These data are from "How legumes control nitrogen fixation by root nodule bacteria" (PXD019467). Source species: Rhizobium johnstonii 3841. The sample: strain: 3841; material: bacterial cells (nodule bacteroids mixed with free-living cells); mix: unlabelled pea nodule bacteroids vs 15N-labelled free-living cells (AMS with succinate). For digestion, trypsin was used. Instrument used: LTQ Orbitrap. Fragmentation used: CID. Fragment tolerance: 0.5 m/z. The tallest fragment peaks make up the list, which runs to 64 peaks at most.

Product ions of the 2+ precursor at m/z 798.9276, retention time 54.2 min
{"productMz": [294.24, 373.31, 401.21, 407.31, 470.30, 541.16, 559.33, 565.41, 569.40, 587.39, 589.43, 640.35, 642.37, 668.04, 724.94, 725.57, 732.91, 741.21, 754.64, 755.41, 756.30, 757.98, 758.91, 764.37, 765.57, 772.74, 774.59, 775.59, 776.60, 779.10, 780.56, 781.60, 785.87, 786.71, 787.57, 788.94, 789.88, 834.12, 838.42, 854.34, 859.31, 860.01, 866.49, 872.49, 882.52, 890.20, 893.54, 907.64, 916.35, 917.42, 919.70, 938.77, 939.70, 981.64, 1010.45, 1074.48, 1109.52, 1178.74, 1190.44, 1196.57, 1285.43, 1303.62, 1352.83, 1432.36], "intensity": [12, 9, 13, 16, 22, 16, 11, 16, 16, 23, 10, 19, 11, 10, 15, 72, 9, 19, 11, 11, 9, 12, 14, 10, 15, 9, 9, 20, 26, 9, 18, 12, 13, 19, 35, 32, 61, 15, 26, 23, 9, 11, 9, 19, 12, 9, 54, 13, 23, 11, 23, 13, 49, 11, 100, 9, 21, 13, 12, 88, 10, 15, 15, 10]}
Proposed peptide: LMGVSVATLC[Carbamidomethyl]SALFK
Probability: 99%
Elemental formula: C71H121N17O20S2
Theoretical neutral mass: 1595.8415 Da
Bonds covered: 10 of 14
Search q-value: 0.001
Protein's organism: Rhizobium johnstonii
Measured neutral mass: 1595.841 Da
Stretches of unproven order: L1-M2, G3-V4, S11-A12, F14-K15
Peak assignments: {"294.24": "y2", "373.31": "a4", "401.21": "b4", "407.31": "y3", "470.30": "b5-H2O or y8++", "559.33": "a6", "565.41": "y5", "569.40": "b6-H2O", "587.39": "b6", "640.35": "b7-H2O", "725.57": "y6", "789.88": "precursor-H2O++", "838.42": "y7", "854.34": "b9-H2O", "872.49": "b9", "939.70": "y8", "1010.45": "y9", "1109.52": "y10", "1190.44": "b12", "1196.57": "y11", "1303.62": "b13", "1352.83": "y13"}